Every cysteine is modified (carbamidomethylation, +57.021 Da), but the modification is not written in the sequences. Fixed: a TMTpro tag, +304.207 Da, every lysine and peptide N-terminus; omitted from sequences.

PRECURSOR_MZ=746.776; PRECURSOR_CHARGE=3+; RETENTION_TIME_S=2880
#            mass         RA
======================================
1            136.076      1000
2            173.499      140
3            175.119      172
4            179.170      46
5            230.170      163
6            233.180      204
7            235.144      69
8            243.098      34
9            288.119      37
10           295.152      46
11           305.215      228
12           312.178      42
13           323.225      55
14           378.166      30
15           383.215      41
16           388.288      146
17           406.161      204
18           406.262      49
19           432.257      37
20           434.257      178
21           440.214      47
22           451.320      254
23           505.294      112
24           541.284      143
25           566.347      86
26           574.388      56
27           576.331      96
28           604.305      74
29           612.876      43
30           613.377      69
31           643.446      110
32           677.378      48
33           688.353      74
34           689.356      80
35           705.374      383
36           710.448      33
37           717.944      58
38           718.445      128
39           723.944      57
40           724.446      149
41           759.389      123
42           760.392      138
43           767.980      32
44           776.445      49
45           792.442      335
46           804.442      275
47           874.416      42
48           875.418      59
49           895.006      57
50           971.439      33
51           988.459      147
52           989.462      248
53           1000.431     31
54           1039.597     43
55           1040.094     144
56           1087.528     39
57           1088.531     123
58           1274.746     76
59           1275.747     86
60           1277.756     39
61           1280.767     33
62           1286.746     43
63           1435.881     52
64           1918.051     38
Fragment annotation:
  451.320 y1 +K
  566.347 y2 +D
  792.442 y4 +PE
  612.876 y5++ +K
  717.944 y7++ +PI
  434.257 b1 +E
  505.294 b2 +A
  576.331 b3 +A
  705.374 b4 +E
  804.442 b5 +V
  723.944 b8++ +PIK
  677.378 y3-H2O
  406.262 a1
  776.445 a5
  643.446 int(PIK)
  305.215 intact tag
Likeliest peptide: EAAEVPIKPEDK (confident, 99%)
Mods: only the fixed ones; Molecular formula: C82[13C]21H171N17[15N]6O30; Calculated mass: 2237.3089 Da; Bond coverage: 9 of 11; Precursor neutral mass: 2237.306 Da; Order not fixed by the main ion series: P6-I7, P9-E10

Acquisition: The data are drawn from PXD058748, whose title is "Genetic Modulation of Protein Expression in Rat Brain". The specimen is from Rattus norvegicus. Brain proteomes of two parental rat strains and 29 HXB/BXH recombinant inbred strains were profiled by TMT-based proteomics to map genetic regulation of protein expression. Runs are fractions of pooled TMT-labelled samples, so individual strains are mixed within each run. Sample details: material: whole brain. Protease used: trypsin. The instrument was Orbitrap Fusion, and the fragmentation method was HCD.